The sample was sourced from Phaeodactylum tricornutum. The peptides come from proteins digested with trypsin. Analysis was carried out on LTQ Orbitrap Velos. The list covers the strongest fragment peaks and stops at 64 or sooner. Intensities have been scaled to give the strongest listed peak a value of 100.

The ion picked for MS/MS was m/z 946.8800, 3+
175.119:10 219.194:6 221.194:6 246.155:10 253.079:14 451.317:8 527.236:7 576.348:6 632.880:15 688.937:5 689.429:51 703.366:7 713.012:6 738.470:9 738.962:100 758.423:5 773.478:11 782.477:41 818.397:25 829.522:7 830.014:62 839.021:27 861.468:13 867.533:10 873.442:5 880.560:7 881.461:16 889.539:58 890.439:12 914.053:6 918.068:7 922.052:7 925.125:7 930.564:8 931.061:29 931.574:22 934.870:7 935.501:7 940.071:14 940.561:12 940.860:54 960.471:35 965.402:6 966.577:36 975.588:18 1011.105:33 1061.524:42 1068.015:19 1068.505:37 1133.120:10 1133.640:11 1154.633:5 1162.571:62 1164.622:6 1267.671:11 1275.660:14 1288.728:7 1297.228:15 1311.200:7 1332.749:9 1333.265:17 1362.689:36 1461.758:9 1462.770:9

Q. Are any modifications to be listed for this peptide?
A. Yes. Modification list: an iTRAQ 8-plex tag on the N-terminus and an iTRAQ 8-plex tag on K2.

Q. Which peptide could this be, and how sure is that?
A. (itraq8)-GK(itraq8)VEELLVSITTAADENTLAR (90%)

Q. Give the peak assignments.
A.
y1 175.119
y2 246.155
b5^2 576.348
b6^2 632.880
b7^2 689.429
y6 703.366
b8^2 738.962
b9-18^2 773.478
b9^2 782.477
y7 818.397
b10-18^2 830.014
b10^2 839.021
b11^2 889.539
b12-18^2 931.061
b12^2 940.071
prec-18^3 940.860
y9 960.471
b13-18^2 966.577
b13^2 975.588
b14^2 1011.105
y10 1061.524
y11 1162.571
y12 1275.660
b19-17^2 1288.728
b19^2 1297.228
b20^2 1332.749
y13 1362.689
y14 1461.758
y14 M+1 1462.770